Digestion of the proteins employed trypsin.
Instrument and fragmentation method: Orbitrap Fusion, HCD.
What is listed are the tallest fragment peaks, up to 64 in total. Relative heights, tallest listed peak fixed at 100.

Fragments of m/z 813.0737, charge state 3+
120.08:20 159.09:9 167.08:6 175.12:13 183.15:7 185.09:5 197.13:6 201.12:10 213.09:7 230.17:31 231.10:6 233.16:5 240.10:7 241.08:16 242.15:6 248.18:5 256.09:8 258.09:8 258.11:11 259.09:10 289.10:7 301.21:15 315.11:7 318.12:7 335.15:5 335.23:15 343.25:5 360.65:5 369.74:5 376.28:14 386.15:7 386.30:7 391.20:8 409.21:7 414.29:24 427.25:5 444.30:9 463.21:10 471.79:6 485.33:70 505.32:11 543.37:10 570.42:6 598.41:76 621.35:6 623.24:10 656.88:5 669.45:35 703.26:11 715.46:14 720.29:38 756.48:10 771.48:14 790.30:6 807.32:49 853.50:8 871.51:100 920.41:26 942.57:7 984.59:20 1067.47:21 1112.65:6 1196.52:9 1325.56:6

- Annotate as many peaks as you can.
  y1 +R at 175.12, y2 +C(cam) at 335.15, y4 +GA at 463.21, y5 +C(cam) at 623.24, y6 +P at 720.29, y6++ at 360.65, y7 +S at 807.32, y8 +I at 920.41, y9 +F at 1067.47, y10 +E at 1196.52, y11 +E at 1325.56, b1 +(tmt)-A at 301.21, b2 +I at 414.29, b3 +A at 485.33, b4 +I at 598.41, b5 +A at 669.45, b6 +S at 756.48, b7 +D at 871.51, b8 +L at 984.59, b9 +Q at 1112.65, y2-NH3 at 318.12, y6-NH3 at 703.26, y7-NH3 at 790.30, b7-H2O at 853.50, a2 at 386.30, a4 at 570.42, internal SP-H2O at 167.08, internal SP at 185.09, internal IS at 201.12, internal EE-CO at 231.10, internal QE-H2O at 240.10, internal EE-H2O at 241.08, internal LQ at 242.15, internal PC(cam) at 258.09, internal QE at 258.11, internal EE at 259.09, internal C(cam)GA at 289.10, internal PC(cam)G at 315.11, internal PC(cam)GA at 386.15, imm(F) at 120.08, whole tag at 230.17

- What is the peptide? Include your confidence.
  (tmt)-AIAIASDLQEEFISPC(cam)GAC(cam)R
How sure: confident, 99%

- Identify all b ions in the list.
  b1, b2, b3, b4, b5, b6, b7, b8 and b9.